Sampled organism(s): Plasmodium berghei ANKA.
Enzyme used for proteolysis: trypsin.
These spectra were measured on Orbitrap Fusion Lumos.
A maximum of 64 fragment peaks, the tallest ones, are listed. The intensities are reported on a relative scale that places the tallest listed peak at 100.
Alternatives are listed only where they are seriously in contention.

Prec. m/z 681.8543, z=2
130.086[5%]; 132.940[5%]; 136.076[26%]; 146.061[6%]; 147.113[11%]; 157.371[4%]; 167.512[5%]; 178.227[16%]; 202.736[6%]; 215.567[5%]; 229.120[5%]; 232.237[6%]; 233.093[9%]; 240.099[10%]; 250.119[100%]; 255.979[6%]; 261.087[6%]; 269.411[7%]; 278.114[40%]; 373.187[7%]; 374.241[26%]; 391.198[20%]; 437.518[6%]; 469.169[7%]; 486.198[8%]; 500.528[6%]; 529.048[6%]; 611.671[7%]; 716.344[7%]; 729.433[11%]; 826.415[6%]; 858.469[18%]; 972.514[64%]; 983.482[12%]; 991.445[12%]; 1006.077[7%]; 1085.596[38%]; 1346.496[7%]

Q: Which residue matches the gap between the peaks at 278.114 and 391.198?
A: With a residue mass of 113.084, leucine or isoleucine (L/I) matches the gap of 113.084.

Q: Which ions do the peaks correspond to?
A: y1 +K 147.113; y3 +NI 374.241; y6 +NQI 729.433; y7 +E 858.469; y8 +N 972.514; y9 +I 1085.596; b2 +NY 278.114; b3 +I 391.198; y1-NH3 130.086; b2-NH3 261.087; b3-H2O 373.187; a2 250.119; NENQ internal 486.198; Imm-Y 136.076

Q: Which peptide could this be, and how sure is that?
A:
- NYINENQINIK: 0.99